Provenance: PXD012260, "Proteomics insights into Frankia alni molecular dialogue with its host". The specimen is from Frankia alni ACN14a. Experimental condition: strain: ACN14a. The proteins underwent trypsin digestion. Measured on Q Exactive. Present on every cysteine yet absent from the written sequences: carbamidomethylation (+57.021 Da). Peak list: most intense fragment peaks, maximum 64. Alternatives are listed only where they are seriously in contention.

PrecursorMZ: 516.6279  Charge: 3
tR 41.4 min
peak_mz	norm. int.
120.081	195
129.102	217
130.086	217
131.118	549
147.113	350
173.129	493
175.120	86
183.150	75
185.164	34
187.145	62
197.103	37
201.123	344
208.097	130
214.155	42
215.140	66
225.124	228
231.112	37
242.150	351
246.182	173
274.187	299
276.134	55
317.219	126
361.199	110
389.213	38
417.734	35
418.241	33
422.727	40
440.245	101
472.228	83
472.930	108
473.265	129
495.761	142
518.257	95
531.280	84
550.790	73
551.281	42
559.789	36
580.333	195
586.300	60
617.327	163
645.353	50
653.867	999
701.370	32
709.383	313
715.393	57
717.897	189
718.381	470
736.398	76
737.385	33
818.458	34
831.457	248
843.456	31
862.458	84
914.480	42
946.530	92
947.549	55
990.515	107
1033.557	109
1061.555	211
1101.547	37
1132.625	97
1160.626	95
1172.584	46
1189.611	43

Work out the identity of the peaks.
147.113 is y1 +K, 246.182 is y2 +V, 317.219 is y3 +A, 736.398 is y7, 946.530 is y9 +PI, 580.333 is y11++ +GR, 653.867 is y12++ +F, 717.897 is y13++ +Q, 242.150 is b2 +LQ, 129.102 is y1-H2O, 130.086 is y1-NH3, 718.381 is y7-H2O, 645.353 is y12-NH3++, 709.383 is y13-NH3++, 225.124 is b2-NH3, 214.155 is a2, 276.134 is int. QF, 361.199 is int. FGR, 120.081 is immonium F

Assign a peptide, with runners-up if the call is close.
LQFGRPIGSFQAVK 99%

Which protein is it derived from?
Acyl-CoA dehydrogenase (FRAAL0379, Q0RTP3), residues 310 to 323.

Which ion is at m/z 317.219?
The ion y3 accounts for m/z 317.219: the last 3 residues (AVK), charge 1+.

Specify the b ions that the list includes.
b2.

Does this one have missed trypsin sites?
Zero missed sites.